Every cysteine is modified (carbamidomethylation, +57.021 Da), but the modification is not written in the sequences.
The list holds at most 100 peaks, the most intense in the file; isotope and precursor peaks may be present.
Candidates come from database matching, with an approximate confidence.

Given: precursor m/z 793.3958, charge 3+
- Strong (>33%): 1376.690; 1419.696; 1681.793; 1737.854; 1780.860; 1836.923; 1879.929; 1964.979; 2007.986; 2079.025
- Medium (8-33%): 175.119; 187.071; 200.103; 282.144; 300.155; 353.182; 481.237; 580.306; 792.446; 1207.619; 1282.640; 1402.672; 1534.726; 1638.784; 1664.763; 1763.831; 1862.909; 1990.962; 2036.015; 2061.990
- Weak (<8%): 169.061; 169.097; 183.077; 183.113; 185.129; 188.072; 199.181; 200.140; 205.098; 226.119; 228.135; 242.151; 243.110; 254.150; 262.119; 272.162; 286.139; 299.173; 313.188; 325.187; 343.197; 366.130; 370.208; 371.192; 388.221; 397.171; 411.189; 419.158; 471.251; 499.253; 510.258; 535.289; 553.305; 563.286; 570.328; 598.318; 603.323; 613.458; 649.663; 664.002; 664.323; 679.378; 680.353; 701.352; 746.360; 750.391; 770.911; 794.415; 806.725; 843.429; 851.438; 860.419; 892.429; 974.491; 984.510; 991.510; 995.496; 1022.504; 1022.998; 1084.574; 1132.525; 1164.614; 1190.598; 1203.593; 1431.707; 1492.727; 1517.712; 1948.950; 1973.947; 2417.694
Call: no reliable match
Observed mass: 2377.166 Da

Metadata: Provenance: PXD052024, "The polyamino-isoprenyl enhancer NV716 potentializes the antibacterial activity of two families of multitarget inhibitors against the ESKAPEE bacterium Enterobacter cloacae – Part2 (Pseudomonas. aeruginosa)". Sampled organism(s): Pseudomonas aeruginosa BWHPSA046. Conditions of this sample: strain: PAO1; material: total cell lysate; extract: streptavidin enrichment of desthiobiotin-clicked proteins. The proteins had been digested by trypsin. The mass spectrometer was Q Exactive Plus. Peaks come from MaxQuant's processed lists, in which most multiply charged fragments are given as 1+.